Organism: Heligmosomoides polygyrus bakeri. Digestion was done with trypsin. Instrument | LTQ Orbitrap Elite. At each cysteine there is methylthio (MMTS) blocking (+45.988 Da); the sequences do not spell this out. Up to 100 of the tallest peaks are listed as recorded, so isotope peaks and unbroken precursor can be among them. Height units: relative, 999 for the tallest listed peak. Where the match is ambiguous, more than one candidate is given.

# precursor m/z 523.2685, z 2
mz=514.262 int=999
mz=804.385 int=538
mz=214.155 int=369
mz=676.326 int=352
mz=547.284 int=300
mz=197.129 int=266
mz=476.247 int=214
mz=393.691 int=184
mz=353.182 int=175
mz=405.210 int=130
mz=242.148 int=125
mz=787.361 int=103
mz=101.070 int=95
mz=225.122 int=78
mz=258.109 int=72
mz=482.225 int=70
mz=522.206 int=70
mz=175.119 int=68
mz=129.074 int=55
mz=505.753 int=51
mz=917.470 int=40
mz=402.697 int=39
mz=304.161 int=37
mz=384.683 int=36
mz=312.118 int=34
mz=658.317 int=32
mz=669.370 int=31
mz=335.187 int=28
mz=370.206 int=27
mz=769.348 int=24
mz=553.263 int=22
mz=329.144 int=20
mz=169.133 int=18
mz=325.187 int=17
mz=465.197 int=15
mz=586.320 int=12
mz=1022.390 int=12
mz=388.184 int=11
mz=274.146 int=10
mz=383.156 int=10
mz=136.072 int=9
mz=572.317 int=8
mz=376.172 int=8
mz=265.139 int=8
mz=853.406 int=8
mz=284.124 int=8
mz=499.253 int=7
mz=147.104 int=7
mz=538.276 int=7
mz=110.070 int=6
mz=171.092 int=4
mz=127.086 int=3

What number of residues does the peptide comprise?
9 amino acid residues.

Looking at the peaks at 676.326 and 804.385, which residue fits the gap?
Taking the difference yields 128.059, in agreement with glutamine (Q), residue mass 128.059.

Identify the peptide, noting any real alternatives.
QIQEAATER (confident)

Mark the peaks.
101.070: a1 | 175.119: y1 | 214.155: a2 | 225.122: b2-NH3 | 242.148: b2 | 258.109: QE internal | 265.139: y5-H2O++ | 274.146: y5++ | 304.161: y2 | 329.144: QEA internal | 353.182: b3-NH3 | 370.206: b3 | 388.184: y3-NH3 | 393.691: y7-H2O++ | 402.697: y7++ | 405.210: y3 | 476.247: y4 | 482.225: b4-NH3 | 499.253: b4 | 514.262: precursor-H2O++ | 547.284: y5 | 553.263: b5-NH3 | 658.317: y6-H2O | 676.326: y6 | 787.361: y7-NH3 | 804.385: y7 | 853.406: b8-H2O | 917.470: y8

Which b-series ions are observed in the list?
b2, b3 and b4.

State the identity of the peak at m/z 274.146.
The peak at m/z 274.146 comes from y5++, that is, the last 5 residues (AATER), charge 2+.

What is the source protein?
Ground-like domain-containing protein (HPBE_LOCUS17655, A0A183G7B0), residues 182 to 190.